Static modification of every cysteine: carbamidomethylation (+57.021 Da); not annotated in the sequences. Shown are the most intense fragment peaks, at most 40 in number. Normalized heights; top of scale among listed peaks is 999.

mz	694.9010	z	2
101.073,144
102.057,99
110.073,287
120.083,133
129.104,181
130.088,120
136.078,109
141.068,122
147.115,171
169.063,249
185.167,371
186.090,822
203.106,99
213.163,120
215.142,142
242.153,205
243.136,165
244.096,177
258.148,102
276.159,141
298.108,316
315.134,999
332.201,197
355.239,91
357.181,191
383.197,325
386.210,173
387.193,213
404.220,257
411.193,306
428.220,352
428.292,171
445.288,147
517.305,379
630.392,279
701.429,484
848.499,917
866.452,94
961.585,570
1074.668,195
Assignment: ANELLFALLQEK, 99%
Elemental formula: C64H105N15O19
Calculated mass: 1387.7711 Da
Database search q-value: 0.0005
Species: Carnobacterium divergens
Observed mass: 1387.787 Da
Marked peaks: 315.134: b3; 848.499: y7; 186.090: b2; 961.585: y8; 701.429: y6; 517.305: y4; 428.220: b4; 298.108: b3-NH3; 411.193: b4-NH3; 630.392: y5; 404.220: y3; 169.063: b2-NH3; 387.193: y3-NH3; 242.153: internal LQ; 332.201: internal LFA; 1074.668: y9; 357.181: internal NEL; 129.104: y1-H2O; 244.096: internal NE; 386.210: y3-H2O; 147.115: y1; 243.136: internal EL; 445.288: internal LLFA; 101.073: immonium Q; 215.142: internal EL-CO; 276.159: y2; 120.083: immonium F; 130.088: y1-NH3; 258.148: y2-H2O; 102.057: immonium E; 355.239: internal LLQ

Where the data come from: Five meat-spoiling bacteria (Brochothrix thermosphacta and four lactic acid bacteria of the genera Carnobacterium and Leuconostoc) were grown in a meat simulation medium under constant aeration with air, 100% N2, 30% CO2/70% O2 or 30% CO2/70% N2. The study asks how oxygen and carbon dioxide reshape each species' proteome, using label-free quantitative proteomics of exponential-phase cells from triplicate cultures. The sample: material: bacterial cells; medium: meat simulation medium; time: exponential growth phase. Proteins were proteolysed with trypsin. Mass spectrometer: Q Exactive HF-X. Fragmentation method: HCD.